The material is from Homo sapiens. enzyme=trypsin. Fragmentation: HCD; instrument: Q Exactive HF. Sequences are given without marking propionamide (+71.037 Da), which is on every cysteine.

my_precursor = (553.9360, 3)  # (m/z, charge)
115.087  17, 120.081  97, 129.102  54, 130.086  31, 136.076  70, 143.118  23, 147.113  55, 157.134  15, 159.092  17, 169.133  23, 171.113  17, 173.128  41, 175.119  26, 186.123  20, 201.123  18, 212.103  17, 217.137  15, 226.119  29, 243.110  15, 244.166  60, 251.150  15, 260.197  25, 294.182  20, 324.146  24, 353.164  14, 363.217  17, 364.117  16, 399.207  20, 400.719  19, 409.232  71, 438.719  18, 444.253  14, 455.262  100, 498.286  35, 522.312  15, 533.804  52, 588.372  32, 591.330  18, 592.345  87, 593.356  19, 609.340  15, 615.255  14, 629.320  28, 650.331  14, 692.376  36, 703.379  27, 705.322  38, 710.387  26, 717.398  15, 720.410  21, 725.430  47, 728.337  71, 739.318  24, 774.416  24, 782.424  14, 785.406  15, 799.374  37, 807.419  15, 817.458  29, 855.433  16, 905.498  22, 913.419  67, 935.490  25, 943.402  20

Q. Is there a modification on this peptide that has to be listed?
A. None to report.

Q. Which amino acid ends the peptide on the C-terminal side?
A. Lysine, K.

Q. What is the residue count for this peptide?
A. 14 residues in total.

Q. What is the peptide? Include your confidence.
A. WHQTADFGYVPNPK
Confidence: 0.99

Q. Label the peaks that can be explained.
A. 120.08 imm F, 129.10 y1-H2O, 130.09 y1-NH3, 136.08 imm Y, 147.11 y1, 159.09 imm W, 244.17 y2, 324.15 b2, 455.26 y4, 717.40 y6, 739.32 b6, 774.42 y7, 943.40 b8

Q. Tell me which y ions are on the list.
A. y1, y2, y4, y6 and y7.